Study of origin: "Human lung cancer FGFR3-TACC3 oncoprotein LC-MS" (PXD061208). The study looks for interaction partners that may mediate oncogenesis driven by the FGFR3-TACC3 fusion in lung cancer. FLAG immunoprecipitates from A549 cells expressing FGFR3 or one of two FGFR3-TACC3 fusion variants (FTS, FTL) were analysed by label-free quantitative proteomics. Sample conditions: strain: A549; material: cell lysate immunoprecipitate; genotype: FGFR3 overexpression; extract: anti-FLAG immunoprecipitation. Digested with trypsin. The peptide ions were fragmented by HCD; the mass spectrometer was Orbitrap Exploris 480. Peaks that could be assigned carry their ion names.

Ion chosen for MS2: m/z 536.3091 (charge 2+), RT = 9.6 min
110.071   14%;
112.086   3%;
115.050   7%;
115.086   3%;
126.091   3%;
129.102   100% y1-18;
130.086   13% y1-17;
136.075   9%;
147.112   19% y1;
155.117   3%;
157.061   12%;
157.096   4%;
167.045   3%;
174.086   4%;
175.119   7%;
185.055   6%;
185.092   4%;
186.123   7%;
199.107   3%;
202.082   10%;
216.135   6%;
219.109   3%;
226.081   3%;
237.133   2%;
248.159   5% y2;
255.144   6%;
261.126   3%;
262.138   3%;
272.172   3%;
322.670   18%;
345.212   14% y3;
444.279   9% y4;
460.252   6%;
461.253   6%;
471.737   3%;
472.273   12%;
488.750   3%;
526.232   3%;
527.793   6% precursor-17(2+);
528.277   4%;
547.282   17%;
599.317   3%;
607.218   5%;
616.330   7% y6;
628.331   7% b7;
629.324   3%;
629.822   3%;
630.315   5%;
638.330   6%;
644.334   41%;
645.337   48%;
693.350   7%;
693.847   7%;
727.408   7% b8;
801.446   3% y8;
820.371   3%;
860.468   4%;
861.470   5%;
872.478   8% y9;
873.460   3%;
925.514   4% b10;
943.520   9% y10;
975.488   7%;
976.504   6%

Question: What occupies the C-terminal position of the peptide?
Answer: The residue is lysine (K).

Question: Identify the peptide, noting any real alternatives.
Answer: KAAGKGDVPTK
Assignment confidence: 99%

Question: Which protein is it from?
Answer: Large ribosomal subunit protein eL8 (RPL7A, P62424), residues 121 to 131.

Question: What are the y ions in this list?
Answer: y1, y2, y3, y4, y6, y8, y9 and y10.

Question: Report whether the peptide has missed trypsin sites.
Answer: Uncut after K1 and K5; total 2.